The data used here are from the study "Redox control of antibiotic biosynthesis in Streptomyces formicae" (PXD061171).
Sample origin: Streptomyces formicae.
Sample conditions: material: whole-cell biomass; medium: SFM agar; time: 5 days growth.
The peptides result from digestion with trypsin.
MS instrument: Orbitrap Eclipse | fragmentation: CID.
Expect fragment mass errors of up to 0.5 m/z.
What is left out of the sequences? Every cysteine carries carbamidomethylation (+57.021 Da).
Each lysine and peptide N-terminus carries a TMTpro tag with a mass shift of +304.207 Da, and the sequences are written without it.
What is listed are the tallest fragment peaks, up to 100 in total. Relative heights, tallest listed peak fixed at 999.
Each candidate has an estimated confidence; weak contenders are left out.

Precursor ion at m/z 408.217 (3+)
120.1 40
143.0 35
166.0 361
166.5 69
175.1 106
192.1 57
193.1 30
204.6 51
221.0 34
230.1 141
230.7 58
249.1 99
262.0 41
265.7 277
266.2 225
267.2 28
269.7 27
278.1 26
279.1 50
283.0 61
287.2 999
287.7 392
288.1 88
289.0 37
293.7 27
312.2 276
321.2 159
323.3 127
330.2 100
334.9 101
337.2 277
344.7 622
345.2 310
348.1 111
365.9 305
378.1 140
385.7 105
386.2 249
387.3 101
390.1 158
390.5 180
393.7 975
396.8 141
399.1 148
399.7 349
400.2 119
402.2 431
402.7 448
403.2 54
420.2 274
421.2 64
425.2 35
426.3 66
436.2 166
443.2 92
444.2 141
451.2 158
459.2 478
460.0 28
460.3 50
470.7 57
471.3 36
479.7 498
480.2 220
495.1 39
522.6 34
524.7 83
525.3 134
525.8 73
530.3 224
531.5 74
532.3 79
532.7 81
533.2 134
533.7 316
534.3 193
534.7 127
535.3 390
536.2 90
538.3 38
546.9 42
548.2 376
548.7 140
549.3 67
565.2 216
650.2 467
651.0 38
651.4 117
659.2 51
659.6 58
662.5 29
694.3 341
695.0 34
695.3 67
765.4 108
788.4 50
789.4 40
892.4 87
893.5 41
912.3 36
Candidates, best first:
* DDDLERR: fair, 75%
* DDDELRR: speculative, 5%
* anything else: speculative, 20%
Different peptides fit this precursor.
Fragment ions (top candidate): y_1 = 175.1 | y_4++ = 287.2 | y_5++ = 344.7 | b_1 = 420.2 | b_1 13C = 421.2 | y_3-NH3 = 443.2 | b_6++ = 524.7 | b_2 = 535.3 | b_2 13C = 536.2 | b_3 = 650.2 | b_5 = 892.4 | b_5 13C = 893.5